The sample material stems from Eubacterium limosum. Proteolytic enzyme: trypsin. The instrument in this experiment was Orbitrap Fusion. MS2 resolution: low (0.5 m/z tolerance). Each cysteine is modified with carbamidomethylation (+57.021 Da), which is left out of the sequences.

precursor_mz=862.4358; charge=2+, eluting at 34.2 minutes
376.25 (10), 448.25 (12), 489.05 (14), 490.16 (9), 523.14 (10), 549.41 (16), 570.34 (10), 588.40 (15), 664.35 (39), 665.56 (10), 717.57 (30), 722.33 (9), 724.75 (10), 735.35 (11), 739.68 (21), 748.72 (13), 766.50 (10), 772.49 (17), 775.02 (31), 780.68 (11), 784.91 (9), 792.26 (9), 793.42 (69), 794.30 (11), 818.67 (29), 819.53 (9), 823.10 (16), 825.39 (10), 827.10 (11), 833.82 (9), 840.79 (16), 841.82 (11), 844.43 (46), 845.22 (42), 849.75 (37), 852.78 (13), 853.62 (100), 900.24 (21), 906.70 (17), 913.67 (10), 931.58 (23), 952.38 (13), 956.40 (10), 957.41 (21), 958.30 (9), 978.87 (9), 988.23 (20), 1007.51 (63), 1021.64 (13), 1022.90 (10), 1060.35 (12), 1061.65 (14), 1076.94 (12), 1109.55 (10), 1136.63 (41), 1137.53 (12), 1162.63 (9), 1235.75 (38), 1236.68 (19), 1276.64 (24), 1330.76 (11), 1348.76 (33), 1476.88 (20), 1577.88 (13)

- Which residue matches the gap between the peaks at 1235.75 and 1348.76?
  Gap: 113.01 | Match: leucine or isoleucine (L/I) | Residue mass: 113.08

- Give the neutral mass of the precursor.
  Subtract 1.00728 from the m/z and multiply the result by 2: 1722.857 Da.

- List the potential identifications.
  EVFIVETLEDTAETK
Estimated probability: 0.99

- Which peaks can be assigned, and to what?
    376.25 b3
  448.25 y4
  549.41 y5
  570.34 b5-H2O
  588.40 b5
  664.35 y6
  717.57 b6
  748.72 y13^2
  793.42 y7
  794.30 y7+i
  818.67 b7
  819.53 b7+i
  853.62 precursor-H2O^2
  906.70 y8
  913.67 b8-H2O
  931.58 b8
  1007.51 y9
  1136.63 y10
  1137.53 y10+i
  1235.75 y11
  1236.68 y11+i
  1276.64 b11
  1348.76 y12
  1476.88 b13
  1577.88 b14

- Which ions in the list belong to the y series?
  y4, y5, y6, y7, y8, y9, y10, y11, y12 and y13.